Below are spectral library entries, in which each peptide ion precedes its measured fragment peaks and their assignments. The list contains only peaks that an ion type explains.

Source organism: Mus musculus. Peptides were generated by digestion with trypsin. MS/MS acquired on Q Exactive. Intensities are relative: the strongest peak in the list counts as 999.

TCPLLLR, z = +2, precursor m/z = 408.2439
158.092	125	y(1)-NH3
175.118	638	y(1)
177.069	738	a(2)
183.149	600	int(PL-CO)
199.180	84	int(LL-CO)
205.063	279	b(2)
211.143	371	int(PL)
227.175	88	int(LL)
271.176	93	y(2)-NH3
288.203	243	y(2)
306.215	341	y(5)^2+
401.286	999	y(3)
514.370	972	y(4)
611.423	989	y(5)
Posterior probability: 99%

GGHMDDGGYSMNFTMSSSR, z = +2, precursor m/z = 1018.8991
167.092	39	int(GH-CO)
175.119	142	y(1)
195.087	42	int(GH)
224.113	81	a(3)
234.098	323	b(3)-H2O
252.108	999	b(3)
269.106	145	int(HM)
355.154	48	a(4)
365.140	32	b(4)-H2O
383.148	166	b(4)
436.215	150	y(4)
480.162	39	b(5)-H2O
498.175	149	b(5)
567.257	52	y(5)
613.200	61	b(6)
668.302	74	y(6)
727.245	61	b(8)
815.370	135	y(7)
929.409	144	y(8)
1060.458	56	y(9)
1147.479	329	y(10)
1310.540	65	y(11)
1367.574	63	y(12)
1424.587	557	y(13)
1539.617	200	y(14)
1636.610	62	y(15)-H2O
1654.653	331	y(15)
1785.688	271	y(16)
Posterior probability: 99%